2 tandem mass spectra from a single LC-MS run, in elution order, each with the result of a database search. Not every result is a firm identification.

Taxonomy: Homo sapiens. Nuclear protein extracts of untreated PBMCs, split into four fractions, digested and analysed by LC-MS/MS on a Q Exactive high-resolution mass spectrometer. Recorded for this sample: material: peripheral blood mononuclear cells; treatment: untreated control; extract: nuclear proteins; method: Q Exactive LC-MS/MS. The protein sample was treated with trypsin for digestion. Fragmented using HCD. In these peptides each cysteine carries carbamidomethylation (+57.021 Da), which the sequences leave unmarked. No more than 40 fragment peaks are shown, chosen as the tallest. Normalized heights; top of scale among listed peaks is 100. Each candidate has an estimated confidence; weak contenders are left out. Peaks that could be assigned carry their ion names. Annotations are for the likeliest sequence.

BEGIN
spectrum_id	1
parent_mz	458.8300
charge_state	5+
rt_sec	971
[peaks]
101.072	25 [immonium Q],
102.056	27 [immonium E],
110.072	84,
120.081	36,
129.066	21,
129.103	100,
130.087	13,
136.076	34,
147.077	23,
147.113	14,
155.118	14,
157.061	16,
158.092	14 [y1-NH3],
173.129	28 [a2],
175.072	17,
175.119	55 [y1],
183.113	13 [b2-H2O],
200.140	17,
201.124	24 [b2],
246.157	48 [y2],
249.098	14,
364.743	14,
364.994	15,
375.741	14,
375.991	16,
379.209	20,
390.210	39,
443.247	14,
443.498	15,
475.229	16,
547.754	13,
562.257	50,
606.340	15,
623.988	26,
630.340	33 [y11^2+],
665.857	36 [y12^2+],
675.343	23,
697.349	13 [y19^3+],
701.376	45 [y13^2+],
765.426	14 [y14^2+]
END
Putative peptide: LSSDQN(deam)DKAASAAREELKEAR
How sure: weak
Other contenders: LSSDQ(deam)NDKAASAAREELKEAR - very weak
The fragments leave the site open.

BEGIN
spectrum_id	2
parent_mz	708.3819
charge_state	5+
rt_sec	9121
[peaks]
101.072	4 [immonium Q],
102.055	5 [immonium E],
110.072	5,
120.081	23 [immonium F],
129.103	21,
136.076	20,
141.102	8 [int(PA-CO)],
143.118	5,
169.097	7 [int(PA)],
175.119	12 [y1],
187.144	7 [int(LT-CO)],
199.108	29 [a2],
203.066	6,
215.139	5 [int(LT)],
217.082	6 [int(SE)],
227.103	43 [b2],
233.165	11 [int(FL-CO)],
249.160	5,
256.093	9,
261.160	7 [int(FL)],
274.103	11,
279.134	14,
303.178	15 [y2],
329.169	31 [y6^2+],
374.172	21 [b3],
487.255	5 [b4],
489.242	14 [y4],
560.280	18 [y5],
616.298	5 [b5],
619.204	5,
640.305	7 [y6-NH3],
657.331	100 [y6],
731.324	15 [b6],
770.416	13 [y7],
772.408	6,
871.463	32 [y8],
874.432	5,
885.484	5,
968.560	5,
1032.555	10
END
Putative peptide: PEFLEDPSVLTKDKLKSELVANNVTLPAGEQR
How sure: strong
Matched intensity: 77%